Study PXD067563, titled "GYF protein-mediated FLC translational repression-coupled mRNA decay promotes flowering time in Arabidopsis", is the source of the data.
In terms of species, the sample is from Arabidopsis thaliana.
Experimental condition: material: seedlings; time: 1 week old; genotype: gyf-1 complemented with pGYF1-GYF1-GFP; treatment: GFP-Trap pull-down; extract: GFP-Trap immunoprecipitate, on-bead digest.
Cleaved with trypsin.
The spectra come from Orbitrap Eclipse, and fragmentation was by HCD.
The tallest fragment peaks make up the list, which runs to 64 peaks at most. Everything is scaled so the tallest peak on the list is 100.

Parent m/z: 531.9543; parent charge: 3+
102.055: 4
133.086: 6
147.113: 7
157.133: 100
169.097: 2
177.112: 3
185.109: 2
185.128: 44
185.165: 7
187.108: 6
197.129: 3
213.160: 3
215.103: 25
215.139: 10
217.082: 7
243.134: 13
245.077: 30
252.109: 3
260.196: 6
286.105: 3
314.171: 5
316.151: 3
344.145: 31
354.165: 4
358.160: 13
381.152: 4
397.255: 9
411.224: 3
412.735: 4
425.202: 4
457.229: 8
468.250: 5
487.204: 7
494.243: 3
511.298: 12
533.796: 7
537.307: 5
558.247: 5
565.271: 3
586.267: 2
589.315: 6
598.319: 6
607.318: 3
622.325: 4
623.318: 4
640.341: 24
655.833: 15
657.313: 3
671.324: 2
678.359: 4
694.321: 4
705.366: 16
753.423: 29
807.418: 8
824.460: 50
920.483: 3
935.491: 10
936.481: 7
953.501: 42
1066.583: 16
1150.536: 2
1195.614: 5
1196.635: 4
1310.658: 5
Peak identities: y1 (147.113) | y2 (260.196) | y3 (397.255) | y4 (511.298) | y5 (640.341) | y6 (753.423) | y7 (824.460) | y7++ (412.735) | y8 (953.501) | y9 (1066.583) | y9++ (533.796) | y10++ (598.319) | y11 (1310.658) | y11++ (655.833) | y12++ (705.366) | b2 (185.128) | y5-H2O (622.325) | y5-NH3 (623.318) | y8-H2O (935.491) | y8-NH3 (936.481) | y8-H2O++ (468.250) | y10-H2O++ (589.315) | a2 (157.133) | LV-CO internal (185.165) | VD-CO internal (187.108) | LV internal (213.160) | VD internal (215.103) | EL-CO internal (215.139) | DE-CO internal (217.082) | EL internal (243.134) | DE internal (245.077) | NH internal (252.109) | LEA internal (314.171) | VDE internal (344.145) | DEL internal (358.160) | ENH internal (381.152) | LVDE internal (457.229) | DELE internal (487.204) | imm. E (102.055)
Proposed peptide: ALVDELEALENHLK (prob. 99%)
Monoisotopic mass: 1592.8410 Da
Precursor mass error: +0.1 ppm
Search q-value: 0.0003
Observed mass: 1592.841 Da
Order taken from the database: A1-L2